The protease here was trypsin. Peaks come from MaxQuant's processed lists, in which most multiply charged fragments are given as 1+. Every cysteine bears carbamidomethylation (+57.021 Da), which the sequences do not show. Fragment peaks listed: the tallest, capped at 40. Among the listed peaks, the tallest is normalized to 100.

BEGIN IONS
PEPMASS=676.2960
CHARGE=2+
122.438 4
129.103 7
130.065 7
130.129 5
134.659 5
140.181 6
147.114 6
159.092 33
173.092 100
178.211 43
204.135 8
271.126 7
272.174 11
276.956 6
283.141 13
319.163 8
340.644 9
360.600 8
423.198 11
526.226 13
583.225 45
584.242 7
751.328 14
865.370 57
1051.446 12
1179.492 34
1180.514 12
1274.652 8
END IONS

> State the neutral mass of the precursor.
1350.577 Da = 2 × (m/z − 1.00728).

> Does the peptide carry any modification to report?
Modifications to report: none.

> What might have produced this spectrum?
HGEVCPANWQPG - firm, 99%

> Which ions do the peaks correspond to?
159.092: imm(W) | 173.092: y2 | 283.141: y3-H2O | 340.644: b6++ | 423.198: b4 | 526.226: b9++ | 583.225: b5 | 584.242: y5-NH3 | 751.328: b7 | 865.370: b8 | 1051.446: b9 | 1179.492: b10

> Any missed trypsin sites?
No.